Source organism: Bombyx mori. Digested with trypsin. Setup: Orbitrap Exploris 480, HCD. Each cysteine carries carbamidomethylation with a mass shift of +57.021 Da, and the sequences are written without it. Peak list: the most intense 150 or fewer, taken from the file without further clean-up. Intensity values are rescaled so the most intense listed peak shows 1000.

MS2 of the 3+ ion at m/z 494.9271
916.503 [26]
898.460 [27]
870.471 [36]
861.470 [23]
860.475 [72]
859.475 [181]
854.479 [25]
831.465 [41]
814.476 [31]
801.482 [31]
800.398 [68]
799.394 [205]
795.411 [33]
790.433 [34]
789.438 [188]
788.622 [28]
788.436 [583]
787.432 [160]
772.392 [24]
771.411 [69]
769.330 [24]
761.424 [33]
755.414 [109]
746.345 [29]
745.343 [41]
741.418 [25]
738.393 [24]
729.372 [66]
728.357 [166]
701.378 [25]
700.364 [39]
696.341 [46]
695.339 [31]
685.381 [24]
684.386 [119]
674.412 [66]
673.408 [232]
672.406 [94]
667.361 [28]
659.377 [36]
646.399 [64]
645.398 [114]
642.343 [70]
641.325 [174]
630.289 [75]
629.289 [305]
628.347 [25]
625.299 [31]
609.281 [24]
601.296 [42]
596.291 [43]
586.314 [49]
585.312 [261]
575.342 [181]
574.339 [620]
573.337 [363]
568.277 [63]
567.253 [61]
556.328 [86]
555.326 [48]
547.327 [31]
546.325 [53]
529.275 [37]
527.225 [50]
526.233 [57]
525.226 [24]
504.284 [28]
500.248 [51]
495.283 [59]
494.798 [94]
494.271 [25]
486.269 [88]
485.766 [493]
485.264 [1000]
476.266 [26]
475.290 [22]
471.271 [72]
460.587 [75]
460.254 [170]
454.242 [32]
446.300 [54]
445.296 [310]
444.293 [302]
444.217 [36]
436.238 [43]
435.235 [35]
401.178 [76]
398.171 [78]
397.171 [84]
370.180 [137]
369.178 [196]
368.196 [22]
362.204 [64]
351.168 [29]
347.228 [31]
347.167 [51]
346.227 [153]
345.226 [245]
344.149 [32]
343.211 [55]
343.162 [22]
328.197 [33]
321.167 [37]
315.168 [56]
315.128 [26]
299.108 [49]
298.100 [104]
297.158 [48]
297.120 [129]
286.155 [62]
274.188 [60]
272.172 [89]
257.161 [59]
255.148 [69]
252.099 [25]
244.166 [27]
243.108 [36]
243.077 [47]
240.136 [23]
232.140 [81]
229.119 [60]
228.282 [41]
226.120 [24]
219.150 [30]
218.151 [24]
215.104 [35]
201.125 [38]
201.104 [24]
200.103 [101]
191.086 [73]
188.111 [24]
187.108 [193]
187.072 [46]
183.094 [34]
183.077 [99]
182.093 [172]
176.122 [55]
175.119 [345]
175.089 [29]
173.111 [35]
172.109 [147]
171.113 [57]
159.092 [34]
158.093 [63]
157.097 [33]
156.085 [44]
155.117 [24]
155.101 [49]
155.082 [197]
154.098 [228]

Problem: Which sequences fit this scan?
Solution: REDVEVAVNQAPR (high, 99%)

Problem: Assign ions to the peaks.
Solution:
mz,ion
158.093,y1-NH3+
172.109,y3++
175.119,y1+
176.122,y1+ 13C
255.148,y2-NH3+
272.172,y2+
286.155,b2+
297.158,internal-QAP
343.211,y3+
344.149,internal-EDV
401.178,b3+
454.242,y4-NH3+
471.271,y4+
500.248,b4+
568.277,y5-NH3+
585.312,y5+
586.314,y5+ 13C
601.296,a5+
629.289,b5+
630.289,b5+ 13C
667.361,y6-NH3+
684.386,y6+
700.364,a6+
728.357,b6+
738.393,y7-NH3+
755.414,y7+
799.394,b7+
800.398,b7+ 13C
854.479,y8+
870.471,a8+
898.460,b8+
Probably co-isolated: ADGVVAISQK, charge 2, m/z 494.28; its peaks: b2+ 187.072, b4+ 343.162, y3+ 362.204, y4+ 475.290, y5+ 546.325, y6+ 645.398, y8+ 801.482